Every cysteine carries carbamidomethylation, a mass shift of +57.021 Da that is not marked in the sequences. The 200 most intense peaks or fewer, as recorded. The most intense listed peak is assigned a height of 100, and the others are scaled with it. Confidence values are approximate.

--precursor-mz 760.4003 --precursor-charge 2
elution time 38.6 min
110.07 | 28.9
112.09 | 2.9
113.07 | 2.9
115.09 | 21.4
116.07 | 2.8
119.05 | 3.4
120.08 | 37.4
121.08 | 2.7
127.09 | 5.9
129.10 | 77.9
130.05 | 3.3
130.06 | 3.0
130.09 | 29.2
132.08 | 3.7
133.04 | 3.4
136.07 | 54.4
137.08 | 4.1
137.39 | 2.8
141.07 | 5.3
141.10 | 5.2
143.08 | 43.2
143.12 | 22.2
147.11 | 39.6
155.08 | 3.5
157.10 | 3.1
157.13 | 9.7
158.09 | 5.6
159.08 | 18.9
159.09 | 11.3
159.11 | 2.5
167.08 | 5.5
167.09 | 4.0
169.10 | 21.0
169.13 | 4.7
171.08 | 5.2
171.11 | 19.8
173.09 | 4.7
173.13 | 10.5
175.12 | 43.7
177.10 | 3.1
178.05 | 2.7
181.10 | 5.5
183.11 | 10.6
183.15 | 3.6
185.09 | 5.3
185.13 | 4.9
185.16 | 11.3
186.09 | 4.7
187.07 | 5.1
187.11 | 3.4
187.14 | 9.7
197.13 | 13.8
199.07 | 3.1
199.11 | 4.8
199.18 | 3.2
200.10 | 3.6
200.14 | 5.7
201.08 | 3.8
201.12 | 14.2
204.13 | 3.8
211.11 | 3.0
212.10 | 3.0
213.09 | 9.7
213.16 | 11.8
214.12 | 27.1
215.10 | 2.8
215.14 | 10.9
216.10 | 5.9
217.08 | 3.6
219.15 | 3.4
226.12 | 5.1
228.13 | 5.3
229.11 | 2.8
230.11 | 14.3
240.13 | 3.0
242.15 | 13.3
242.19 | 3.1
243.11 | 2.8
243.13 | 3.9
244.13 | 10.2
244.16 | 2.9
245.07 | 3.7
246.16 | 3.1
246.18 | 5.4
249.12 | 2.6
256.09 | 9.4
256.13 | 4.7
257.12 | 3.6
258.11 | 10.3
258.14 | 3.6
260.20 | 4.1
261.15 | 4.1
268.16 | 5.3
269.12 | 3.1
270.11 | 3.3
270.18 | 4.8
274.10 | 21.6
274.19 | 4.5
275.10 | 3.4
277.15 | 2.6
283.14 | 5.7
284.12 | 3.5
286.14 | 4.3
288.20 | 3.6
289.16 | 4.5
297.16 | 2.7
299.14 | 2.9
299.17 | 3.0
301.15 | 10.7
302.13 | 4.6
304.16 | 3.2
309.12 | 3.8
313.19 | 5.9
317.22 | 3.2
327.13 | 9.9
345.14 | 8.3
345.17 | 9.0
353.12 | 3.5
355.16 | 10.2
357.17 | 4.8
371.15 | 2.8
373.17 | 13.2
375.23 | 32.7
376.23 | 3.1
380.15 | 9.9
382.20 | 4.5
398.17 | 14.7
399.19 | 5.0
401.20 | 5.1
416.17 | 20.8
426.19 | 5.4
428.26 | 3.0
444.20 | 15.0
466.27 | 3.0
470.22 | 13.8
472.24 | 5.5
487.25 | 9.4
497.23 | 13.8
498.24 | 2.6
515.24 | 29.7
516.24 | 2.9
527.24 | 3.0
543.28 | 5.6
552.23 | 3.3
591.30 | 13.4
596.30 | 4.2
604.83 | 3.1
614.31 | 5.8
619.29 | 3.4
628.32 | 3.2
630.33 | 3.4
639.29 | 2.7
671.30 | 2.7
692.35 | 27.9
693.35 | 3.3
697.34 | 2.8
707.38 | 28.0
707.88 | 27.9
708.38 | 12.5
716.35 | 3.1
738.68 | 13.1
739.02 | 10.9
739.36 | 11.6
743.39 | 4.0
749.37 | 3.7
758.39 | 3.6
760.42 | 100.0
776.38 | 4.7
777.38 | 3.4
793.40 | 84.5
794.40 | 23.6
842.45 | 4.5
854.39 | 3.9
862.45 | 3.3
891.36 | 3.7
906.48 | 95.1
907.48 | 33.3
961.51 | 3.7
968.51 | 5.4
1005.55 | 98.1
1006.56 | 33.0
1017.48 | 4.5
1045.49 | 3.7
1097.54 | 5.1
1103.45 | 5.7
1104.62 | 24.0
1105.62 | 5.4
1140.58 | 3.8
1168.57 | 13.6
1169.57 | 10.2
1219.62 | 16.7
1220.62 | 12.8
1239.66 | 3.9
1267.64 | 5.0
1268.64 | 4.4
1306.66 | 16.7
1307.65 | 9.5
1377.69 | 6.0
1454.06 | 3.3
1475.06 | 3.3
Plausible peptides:
1) AAASDVVITTTDTVR | 99%
Monoisotopic mass: 1518.7890 Da; Precursor error: -1.9 ppm; Matched intensity: 39%; Bond coverage: 12 of 14; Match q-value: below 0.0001; Protein match: Dynein heavy chain, cytoplasmic (DHC1, B7GDZ2); Protein positions: 2303-2317; Species: Phaeodactylum tricornutum; Stretches of unproven order: T11-D12
Assignments:
112.09	R-NH3 immonium
115.09	a2
143.08	b2
158.09	y1-NH3
175.12	y1
212.10	AAS-H2O internal
214.12	b3
230.11	AAS internal
256.09	ASD-H2O internal
274.10	ASD internal
274.19	y2
275.10	ASD internal+i
283.14	b4-H2O
284.12	SDV-H2O internal
301.15	b4
302.13	SDV internal
345.14	AASD internal
373.17	ASDV internal
375.23	y3
376.23	y3+i
398.17	b5-H2O
487.25	a6
497.23	b6-H2O
498.24	b6-H2O+i
515.24	b6
516.24	b6+i
591.30	y5
596.30	b7-H2O
614.31	b7
692.35	y6
693.35	y6+i
776.38	y7-NH3
793.40	y7
794.40	y7+i
906.48	y8
907.48	y8+i
1005.55	y9
1006.56	y9+i
1104.62	y10
1105.62	y10+i
1306.66	y12

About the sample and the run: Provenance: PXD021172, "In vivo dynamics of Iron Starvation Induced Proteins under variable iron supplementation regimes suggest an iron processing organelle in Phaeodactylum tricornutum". Sample organism: Phaeodactylum tricornutum. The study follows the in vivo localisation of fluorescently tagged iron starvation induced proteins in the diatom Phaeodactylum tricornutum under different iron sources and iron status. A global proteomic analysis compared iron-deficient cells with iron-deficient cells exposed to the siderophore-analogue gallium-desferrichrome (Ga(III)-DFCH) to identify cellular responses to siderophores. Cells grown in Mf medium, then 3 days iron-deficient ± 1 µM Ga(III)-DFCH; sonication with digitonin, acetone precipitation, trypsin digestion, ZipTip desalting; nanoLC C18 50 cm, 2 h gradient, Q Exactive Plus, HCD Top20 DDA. Sample conditions: material: cells. Digestion was done with trypsin. The data come from Q Exactive Plus.